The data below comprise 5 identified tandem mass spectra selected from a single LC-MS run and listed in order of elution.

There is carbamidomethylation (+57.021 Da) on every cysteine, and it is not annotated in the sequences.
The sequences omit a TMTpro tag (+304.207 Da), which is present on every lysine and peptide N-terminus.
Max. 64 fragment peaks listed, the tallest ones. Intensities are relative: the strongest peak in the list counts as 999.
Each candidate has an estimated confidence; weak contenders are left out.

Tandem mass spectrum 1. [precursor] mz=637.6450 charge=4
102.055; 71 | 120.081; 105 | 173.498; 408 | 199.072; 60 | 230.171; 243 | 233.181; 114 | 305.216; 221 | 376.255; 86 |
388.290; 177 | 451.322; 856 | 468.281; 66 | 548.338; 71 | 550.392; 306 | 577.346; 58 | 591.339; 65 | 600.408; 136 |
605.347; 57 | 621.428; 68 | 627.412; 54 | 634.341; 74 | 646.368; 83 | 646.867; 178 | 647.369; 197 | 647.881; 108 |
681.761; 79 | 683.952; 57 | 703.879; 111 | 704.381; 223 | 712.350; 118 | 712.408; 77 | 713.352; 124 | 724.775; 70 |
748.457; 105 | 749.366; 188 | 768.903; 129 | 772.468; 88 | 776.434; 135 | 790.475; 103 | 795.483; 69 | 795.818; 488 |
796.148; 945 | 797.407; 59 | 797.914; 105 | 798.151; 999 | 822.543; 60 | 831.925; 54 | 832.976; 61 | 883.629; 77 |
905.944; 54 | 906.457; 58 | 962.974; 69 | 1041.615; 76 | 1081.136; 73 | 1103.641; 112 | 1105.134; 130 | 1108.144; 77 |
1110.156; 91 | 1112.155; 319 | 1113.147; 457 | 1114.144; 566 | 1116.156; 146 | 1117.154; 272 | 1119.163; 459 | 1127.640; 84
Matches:
#1 AEEDKLEQIKK	firm
Peak annotations:
102.055; 71 [immonium E] | 120.081; 105 [?] | 173.498; 408 [?] | 199.072; 60 [?] | 230.171; 243 [?] | 233.181; 114 [?] | 305.216; 221 [cleaved tag] | 376.255; 86 [b1] |
388.290; 177 [?] | 451.322; 856 [y1] | 468.281; 66 [?] | 548.338; 71 [?] | 550.392; 306 [?] | 577.346; 58 [?] | 591.339; 65 [b5^2+] | 600.408; 136 [y7^3+] |
605.347; 57 [?] | 621.428; 68 [?] | 627.412; 54 [y5^2+] | 634.341; 74 [b3] | 646.368; 83 [?] | 646.867; 178 [?] | 647.369; 197 [?] | 647.881; 108 [b6^2+] |
681.761; 79 [y9^3+] | 683.952; 57 [y6^2+] | 703.879; 111 [?] | 704.381; 223 [?] | 712.350; 118 [?] | 712.408; 77 [b7^2+] | 713.352; 124 [?] | 724.775; 70 [y10^3+] |
748.457; 105 [?] | 749.366; 188 [b4] | 768.903; 129 [?] | 772.468; 88 [?] | 776.434; 135 [b8^2+] | 790.475; 103 [?] | 795.483; 69 [?] | 795.818; 488 [?] |
796.148; 945 [?] | 797.407; 59 [?] | 797.914; 105 [?] | 798.151; 999 [?] | 822.543; 60 [?] | 831.925; 54 [?] | 832.976; 61 [b9^2+] | 883.629; 77 [y2] |
905.944; 54 [?] | 906.457; 58 [?] | 962.974; 69 [?] | 1041.615; 76 [?] | 1081.136; 73 [?] | 1103.641; 112 [?] | 1105.134; 130 [?] | 1108.144; 77 [?] |
1110.156; 91 [?] | 1112.155; 319 [?] | 1113.147; 457 [?] | 1114.144; 566 [?] | 1116.156; 146 [?] | 1117.154; 272 [?] | 1119.163; 459 [?] | 1127.640; 84 [?]

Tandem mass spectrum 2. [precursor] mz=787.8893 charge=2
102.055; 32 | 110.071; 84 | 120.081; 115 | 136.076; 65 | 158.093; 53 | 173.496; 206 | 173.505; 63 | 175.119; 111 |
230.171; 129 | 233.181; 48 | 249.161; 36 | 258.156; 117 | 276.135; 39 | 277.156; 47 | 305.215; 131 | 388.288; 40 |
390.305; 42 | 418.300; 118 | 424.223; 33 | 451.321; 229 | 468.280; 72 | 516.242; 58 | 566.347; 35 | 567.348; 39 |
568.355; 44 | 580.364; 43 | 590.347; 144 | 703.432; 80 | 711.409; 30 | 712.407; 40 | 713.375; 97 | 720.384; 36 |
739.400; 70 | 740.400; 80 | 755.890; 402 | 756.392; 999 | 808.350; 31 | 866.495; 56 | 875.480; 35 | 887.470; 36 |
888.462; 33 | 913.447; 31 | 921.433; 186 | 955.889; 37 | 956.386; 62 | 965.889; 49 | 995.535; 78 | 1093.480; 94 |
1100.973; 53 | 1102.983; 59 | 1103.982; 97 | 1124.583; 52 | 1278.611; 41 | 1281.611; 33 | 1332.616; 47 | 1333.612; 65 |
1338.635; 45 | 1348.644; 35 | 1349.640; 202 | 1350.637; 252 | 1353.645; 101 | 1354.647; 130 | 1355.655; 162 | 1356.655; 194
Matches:
#1 LGDLYEEEM(+15.99)R	good
Peak annotations:
102.055; 32 [immonium E] | 110.071; 84 [?] | 120.081; 115 [?] | 136.076; 65 [immonium Y] | 158.093; 53 [y1-NH3] | 173.496; 206 [?] | 173.505; 63 [?] | 175.119; 111 [y1] |
230.171; 129 [?] | 233.181; 48 [?] | 249.161; 36 [?] | 258.156; 117 [y2-CH4SO] | 276.135; 39 [?] | 277.156; 47 [?] | 305.215; 131 [cleaved tag] | 388.288; 40 [?] |
390.305; 42 [a1] | 418.300; 118 [b1] | 424.223; 33 [?] | 451.321; 229 [?] | 468.280; 72 [?] | 516.242; 58 [y4-CH4SO] | 566.347; 35 [?] | 567.348; 39 [?] |
568.355; 44 [?] | 580.364; 43 [?] | 590.347; 144 [b3] | 703.432; 80 [b4] | 711.409; 30 [?] | 712.407; 40 [?] | 713.375; 97 [?] | 720.384; 36 [?] |
739.400; 70 [?] | 740.400; 80 [?] | 755.890; 402 [precursor-CH4SO^2+] | 756.392; 999 [?] | 808.350; 31 [y6-CH4SO] | 866.495; 56 [b5] | 875.480; 35 [?] | 887.470; 36 [?] |
888.462; 33 [?] | 913.447; 31 [?] | 921.433; 186 [y7-CH4SO] | 955.889; 37 [?] | 956.386; 62 [?] | 965.889; 49 [?] | 995.535; 78 [b6] | 1093.480; 94 [y9-CH4SO] |
1100.973; 53 [?] | 1102.983; 59 [?] | 1103.982; 97 [?] | 1124.583; 52 [b7] | 1278.611; 41 [?] | 1281.611; 33 [?] | 1332.616; 47 [?] | 1333.612; 65 [?] |
1338.635; 45 [?] | 1348.644; 35 [?] | 1349.640; 202 [?] | 1350.637; 252 [?] | 1353.645; 101 [?] | 1354.647; 130 [?] | 1355.655; 162 [?] | 1356.655; 194 [?]

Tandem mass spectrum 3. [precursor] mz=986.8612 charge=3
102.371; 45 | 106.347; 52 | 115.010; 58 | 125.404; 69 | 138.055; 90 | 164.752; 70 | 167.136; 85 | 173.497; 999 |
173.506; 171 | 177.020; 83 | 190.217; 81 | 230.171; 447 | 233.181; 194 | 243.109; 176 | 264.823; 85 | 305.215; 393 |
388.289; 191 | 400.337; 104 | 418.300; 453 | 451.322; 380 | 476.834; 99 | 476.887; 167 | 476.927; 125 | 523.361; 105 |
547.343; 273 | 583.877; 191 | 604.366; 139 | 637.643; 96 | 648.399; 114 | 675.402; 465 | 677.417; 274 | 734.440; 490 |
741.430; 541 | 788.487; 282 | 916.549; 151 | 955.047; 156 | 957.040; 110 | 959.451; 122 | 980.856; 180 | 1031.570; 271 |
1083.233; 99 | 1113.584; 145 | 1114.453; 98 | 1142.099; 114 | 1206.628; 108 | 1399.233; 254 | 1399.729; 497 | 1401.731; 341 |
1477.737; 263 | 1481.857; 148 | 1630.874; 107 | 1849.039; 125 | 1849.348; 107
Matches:
#1 LEGALGADTTEDGEEKGPEK	firm
Peak annotations:
102.371; 45 [?] | 106.347; 52 [?] | 115.010; 58 [?] | 125.404; 69 [?] | 138.055; 90 [?] | 164.752; 70 [?] | 167.136; 85 [?] | 173.497; 999 [?] |
173.506; 171 [?] | 177.020; 83 [?] | 190.217; 81 [?] | 230.171; 447 [?] | 233.181; 194 [?] | 243.109; 176 [?] | 264.823; 85 [?] | 305.215; 393 [cleaved tag] |
388.289; 191 [?] | 400.337; 104 [?] | 418.300; 453 [b1] | 451.322; 380 [y1] | 476.834; 99 [?] | 476.887; 167 [?] | 476.927; 125 [?] | 523.361; 105 [?] |
547.343; 273 [b2] | 583.877; 191 [y5^2+] | 604.366; 139 [b3] | 637.643; 96 [?] | 648.399; 114 [y6^2+] | 675.402; 465 [b4] | 677.417; 274 [y3] | 734.440; 490 [y4] |
741.430; 541 [y8^2+] | 788.487; 282 [b5] | 916.549; 151 [b7] | 955.047; 156 [?] | 957.040; 110 [?] | 959.451; 122 [?] | 980.856; 180 [precursor-H2O^3+] | 1031.570; 271 [b8] |
1083.233; 99 [?] | 1113.584; 145 [?] | 1114.453; 98 [?] | 1142.099; 114 [?] | 1206.628; 108 [y18^2+] | 1399.233; 254 [?] | 1399.729; 497 [?] | 1401.731; 341 [?] |
1477.737; 263 [b12] | 1481.857; 148 [y8] | 1630.874; 107 [?] | 1849.039; 125 [?] | 1849.348; 107 [?]

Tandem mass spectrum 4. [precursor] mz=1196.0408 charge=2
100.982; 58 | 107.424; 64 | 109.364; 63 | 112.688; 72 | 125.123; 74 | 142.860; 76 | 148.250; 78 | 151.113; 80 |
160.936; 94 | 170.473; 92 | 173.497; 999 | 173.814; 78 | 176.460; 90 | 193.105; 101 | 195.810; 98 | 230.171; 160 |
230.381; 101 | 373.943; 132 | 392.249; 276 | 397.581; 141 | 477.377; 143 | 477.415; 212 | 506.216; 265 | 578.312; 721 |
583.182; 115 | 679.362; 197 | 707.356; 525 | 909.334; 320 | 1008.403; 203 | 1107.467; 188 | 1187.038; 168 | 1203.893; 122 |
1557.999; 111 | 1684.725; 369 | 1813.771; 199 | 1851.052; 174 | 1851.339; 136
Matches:
#1 SADEPMTTFVVCNECGNR	good
Peak annotations:
100.982; 58 [?] | 107.424; 64 [?] | 109.364; 63 [?] | 112.688; 72 [?] | 125.123; 74 [?] | 142.860; 76 [?] | 148.250; 78 [?] | 151.113; 80 [?] |
160.936; 94 [?] | 170.473; 92 [?] | 173.497; 999 [?] | 173.814; 78 [?] | 176.460; 90 [?] | 193.105; 101 [?] | 195.810; 98 [?] | 230.171; 160 [?] |
230.381; 101 [?] | 373.943; 132 [?] | 392.249; 276 [b1] | 397.581; 141 [?] | 477.377; 143 [?] | 477.415; 212 [?] | 506.216; 265 [y4] | 578.312; 721 [b3] |
583.182; 115 [?] | 679.362; 197 [a4] | 707.356; 525 [b4] | 909.334; 320 [y7] | 1008.403; 203 [y8] | 1107.467; 188 [y9] | 1187.038; 168 [precursor-H2O^2+] | 1203.893; 122 [?] |
1557.999; 111 [?] | 1684.725; 369 [y14] | 1813.771; 199 [y15] | 1851.052; 174 [?] | 1851.339; 136 [?]

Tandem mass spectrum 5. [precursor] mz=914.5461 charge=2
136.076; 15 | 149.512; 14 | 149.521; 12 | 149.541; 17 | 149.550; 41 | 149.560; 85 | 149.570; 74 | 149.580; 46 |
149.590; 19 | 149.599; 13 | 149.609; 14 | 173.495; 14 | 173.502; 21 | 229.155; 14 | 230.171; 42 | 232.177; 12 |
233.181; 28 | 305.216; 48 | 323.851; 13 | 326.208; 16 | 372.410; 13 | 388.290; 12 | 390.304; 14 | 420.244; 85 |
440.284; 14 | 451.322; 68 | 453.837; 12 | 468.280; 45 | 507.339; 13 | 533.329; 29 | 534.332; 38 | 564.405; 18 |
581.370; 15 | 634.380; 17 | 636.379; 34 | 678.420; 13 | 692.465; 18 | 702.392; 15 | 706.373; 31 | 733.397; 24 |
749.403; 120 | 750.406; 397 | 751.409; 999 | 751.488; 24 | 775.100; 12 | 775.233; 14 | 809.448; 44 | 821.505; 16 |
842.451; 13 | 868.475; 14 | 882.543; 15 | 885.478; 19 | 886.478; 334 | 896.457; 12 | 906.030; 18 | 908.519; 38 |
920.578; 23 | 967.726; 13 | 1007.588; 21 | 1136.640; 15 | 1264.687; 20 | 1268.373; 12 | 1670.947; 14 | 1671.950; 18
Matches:
#1 YLNNVVEQLK	good
Peak annotations:
136.076; 15 [immonium Y] | 149.512; 14 [?] | 149.521; 12 [?] | 149.541; 17 [?] | 149.550; 41 [?] | 149.560; 85 [?] | 149.570; 74 [?] | 149.580; 46 [?] |
149.590; 19 [?] | 149.599; 13 [?] | 149.609; 14 [?] | 173.495; 14 [?] | 173.502; 21 [?] | 229.155; 14 [?] | 230.171; 42 [?] | 232.177; 12 [?] |
233.181; 28 [?] | 305.216; 48 [cleaved tag] | 323.851; 13 [?] | 326.208; 16 [?] | 372.410; 13 [?] | 388.290; 12 [?] | 390.304; 14 [?] | 420.244; 85 [?] |
440.284; 14 [a1] | 451.322; 68 [y1] | 453.837; 12 [?] | 468.280; 45 [b1] | 507.339; 13 [?] | 533.329; 29 [?] | 534.332; 38 [?] | 564.405; 18 [y2] |
581.370; 15 [b2] | 634.380; 17 [?] | 636.379; 34 [?] | 678.420; 13 [?] | 692.465; 18 [y3] | 702.392; 15 [?] | 706.373; 31 [?] | 733.397; 24 [?] |
749.403; 120 [?] | 750.406; 397 [?] | 751.409; 999 [?] | 751.488; 24 [?] | 775.100; 12 [?] | 775.233; 14 [?] | 809.448; 44 [b4] | 821.505; 16 [y4] |
842.451; 13 [?] | 868.475; 14 [?] | 882.543; 15 [?] | 885.478; 19 [?] | 886.478; 334 [?] | 896.457; 12 [?] | 906.030; 18 [precursor-NH3^2+] | 908.519; 38 [b5] |
920.578; 23 [y5] | 967.726; 13 [?] | 1007.588; 21 [b6] | 1136.640; 15 [b7] | 1264.687; 20 [b8] | 1268.373; 12 [?] | 1670.947; 14 [?] | 1671.950; 18 [?]

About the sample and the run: The sample was sourced from Mus musculus. The sample was digested using trypsin. Acquisition: HCD on Orbitrap Fusion.